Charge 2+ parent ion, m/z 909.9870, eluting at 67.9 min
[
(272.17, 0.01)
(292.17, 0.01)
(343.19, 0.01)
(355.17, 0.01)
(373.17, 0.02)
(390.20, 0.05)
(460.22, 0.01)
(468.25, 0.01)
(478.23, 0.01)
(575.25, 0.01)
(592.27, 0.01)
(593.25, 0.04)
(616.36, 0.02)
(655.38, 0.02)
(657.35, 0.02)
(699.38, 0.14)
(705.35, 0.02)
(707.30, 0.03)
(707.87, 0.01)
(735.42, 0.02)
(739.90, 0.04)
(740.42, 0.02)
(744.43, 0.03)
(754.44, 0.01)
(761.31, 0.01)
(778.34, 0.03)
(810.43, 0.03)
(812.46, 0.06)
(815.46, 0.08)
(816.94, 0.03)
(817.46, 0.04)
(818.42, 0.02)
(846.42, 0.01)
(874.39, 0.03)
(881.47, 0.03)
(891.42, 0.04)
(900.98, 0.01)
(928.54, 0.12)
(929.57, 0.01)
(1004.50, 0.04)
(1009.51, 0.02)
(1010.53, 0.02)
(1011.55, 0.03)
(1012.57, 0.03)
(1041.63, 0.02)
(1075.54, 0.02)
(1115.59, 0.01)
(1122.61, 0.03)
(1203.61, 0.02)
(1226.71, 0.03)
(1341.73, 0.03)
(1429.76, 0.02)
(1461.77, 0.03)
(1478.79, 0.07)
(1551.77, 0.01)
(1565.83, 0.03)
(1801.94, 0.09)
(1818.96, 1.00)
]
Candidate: GEYKDNALLAQLIQDK
Match confidence: high
Mods: none | Theoretical neutral mass: 1817.9523 Da | Precursor error: +3.9 ppm | Bonds covered: 12 of 15 | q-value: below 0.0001 | Source protein: Syntaxin-binding protein 1 (STXBP1, P61764)
Peak labels: 373.17 -> y3-NH3; 390.20 -> y3; 460.22 -> b4-H2O; 478.23 -> b4; 575.25 -> b5-H2O; 593.25 -> b5; 616.36 -> y5; 707.30 -> b6; 735.42 -> y13^2+; 744.43 -> y6; 761.31 -> b7-NH3; 778.34 -> b7; 815.46 -> y7; 816.94 -> y14^2+; 874.39 -> b8-NH3; 881.47 -> y15^2+; 891.42 -> b8; 900.98 -> precursor-H2O^2+; 928.54 -> y8; 1004.50 -> b9; 1041.63 -> y9; 1075.54 -> b10; 1203.61 -> b11; 1226.71 -> y11; 1341.73 -> y12; 1429.76 -> b13; 1818.96 -> precursor

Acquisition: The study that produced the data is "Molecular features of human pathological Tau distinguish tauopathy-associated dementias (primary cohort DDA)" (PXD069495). The sample was obtained from Homo sapiens. Sample details: material: cerebral cortex; clinical group: chronic traumatic encephalopathy; extract: sarkosyl-insoluble fraction. The digest was prepared with trypsin. Instrument for these spectra: timsTOF Pro.